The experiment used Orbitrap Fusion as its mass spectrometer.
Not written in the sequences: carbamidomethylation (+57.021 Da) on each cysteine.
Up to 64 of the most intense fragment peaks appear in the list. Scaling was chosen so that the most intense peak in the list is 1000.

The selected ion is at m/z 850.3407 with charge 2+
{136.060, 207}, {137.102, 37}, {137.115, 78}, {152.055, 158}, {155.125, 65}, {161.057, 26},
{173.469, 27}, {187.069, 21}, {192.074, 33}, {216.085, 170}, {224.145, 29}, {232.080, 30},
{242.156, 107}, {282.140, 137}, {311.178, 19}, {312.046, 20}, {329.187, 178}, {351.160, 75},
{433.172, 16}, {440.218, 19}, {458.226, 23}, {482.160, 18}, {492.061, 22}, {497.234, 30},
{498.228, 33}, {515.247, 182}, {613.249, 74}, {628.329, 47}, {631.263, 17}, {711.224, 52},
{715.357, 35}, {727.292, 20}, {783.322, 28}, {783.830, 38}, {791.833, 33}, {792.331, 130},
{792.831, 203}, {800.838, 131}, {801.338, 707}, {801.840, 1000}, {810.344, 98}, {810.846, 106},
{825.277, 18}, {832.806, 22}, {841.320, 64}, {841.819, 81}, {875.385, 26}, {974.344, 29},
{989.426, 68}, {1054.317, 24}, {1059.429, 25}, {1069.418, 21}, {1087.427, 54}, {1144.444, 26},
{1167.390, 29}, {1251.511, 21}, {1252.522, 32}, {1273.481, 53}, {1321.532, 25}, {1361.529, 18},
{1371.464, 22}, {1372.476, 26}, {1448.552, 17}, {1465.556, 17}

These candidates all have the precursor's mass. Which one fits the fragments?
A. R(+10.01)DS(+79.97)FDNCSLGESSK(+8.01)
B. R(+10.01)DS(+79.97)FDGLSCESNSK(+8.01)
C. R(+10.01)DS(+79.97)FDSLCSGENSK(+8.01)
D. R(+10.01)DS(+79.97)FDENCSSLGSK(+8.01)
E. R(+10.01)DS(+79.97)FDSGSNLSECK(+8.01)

A = R(+10.01)DS(+79.97)FDNCSLGESSK(+8.01). Count the b and y ions that match: 14 for A, 6 for B, 6 for C, 6 for D and 5 for E.

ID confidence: 99%
Fragment annotation: 137.115 -> y1-H2O; 155.125 -> y1; 187.069 -> int. GE; 224.145 -> y2-H2O; 242.156 -> y2; 282.140 -> b2; 311.178 -> y3-H2O; 329.187 -> y3; 351.160 -> b3-H3PO4; 440.218 -> y4-H2O; 458.226 -> y4; 497.234 -> y5-H2O; 498.228 -> b4-H3PO4; 515.247 -> y5; 613.249 -> b5-H3PO4; 628.329 -> y6; 711.224 -> b5; 715.357 -> y7; 727.292 -> b6-H3PO4; 801.338 -> prec-H3PO4 2+; 801.840 -> prec-H3PO4 2+ iso1; 825.277 -> b6; 841.320 -> prec-H2O 2+; 841.819 -> prec-NH3 2+; 875.385 -> y8; 974.344 -> b8-H3PO4; 989.426 -> y9; 1054.317 -> b8-H2O; 1087.427 -> b9-H3PO4; 1144.444 -> b10-H3PO4; 1167.390 -> b9-H2O; 1251.511 -> y11; 1273.481 -> b11-H3PO4; 1371.464 -> b11; 1372.476 -> b11 iso1